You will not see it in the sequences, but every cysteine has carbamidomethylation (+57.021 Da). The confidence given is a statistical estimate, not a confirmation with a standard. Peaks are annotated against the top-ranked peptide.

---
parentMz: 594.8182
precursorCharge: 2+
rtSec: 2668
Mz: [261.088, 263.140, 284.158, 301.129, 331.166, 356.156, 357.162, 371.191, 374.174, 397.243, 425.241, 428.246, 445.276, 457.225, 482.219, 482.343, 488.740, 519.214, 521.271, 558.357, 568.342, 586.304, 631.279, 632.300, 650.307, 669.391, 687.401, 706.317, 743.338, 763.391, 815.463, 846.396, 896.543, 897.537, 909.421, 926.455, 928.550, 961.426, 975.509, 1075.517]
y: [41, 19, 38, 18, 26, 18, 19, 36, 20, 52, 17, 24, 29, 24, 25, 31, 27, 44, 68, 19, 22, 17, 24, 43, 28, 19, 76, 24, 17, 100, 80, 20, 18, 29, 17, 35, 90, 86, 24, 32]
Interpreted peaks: none
Assignment: unassigned
Measured neutral mass: 1187.622 Da

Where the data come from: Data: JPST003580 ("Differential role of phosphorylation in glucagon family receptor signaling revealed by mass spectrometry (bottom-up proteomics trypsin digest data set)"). The sample originates from Homo sapiens. Sample details: strain: FreeStyle 293-F; material: cells; treatment: vehicle (DMSO); time: 10 min. The proteins underwent trypsin digestion.